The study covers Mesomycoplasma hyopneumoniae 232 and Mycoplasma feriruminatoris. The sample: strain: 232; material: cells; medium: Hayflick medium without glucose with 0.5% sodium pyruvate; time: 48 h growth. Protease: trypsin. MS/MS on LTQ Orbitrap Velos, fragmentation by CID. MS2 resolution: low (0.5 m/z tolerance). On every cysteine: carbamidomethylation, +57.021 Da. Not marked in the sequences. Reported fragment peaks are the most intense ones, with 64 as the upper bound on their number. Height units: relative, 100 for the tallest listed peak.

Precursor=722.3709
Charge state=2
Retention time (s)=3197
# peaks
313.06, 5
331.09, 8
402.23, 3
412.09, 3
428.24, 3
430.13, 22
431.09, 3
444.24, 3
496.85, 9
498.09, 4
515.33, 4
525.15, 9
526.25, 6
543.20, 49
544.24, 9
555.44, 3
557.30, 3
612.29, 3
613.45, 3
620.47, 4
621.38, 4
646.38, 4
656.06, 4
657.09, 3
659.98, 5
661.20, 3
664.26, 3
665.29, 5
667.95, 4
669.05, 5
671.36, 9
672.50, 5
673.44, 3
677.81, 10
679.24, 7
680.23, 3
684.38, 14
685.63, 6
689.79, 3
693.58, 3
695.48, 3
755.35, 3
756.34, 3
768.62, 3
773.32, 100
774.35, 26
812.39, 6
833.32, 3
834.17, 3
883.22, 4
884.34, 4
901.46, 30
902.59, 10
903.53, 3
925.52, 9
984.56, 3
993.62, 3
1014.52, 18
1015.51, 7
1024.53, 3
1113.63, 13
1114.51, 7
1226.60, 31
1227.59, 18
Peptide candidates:
1. DSQVLKPN[Deamidated]TEIQA, 0.70
2. DSQVLKPNTEIQ[Deamidated]A, 0.20
Too few site-determining ions to place the modification firmly.
Protein match: Small ribosomal subunit protein uS2 (rpsB, Q601Z3)
Species: Mesomycoplasma hyopneumoniae
Measured neutral mass: 1442.727 Da
Explained peaks for the first candidate:
- y7, 773.32
- y8, 901.46
- y9, 1014.52
- y10, 1113.63
- y11^2, 621.38
- b4, 430.13
- b5, 543.20
- b6, 671.36
- b9, 984.56
- b11, 1226.60
- b12^2, 677.81
- y7-H2O, 755.35
- y7-NH3, 756.34
- y8-NH3, 884.34
- b3-H2O, 313.06
- b4-H2O, 412.09
- b5-H2O, 525.15
- a4, 402.23
- a5, 515.33
- b3 or y3, 331.09
- b4 M+1, 431.09
- b6 M+1, 672.50
- y7 M+1, 774.35
- y8 M+1, 902.59
- y9 M+1, 1015.51
- y10 M+1, 1114.51
- b11 M+1, 1227.59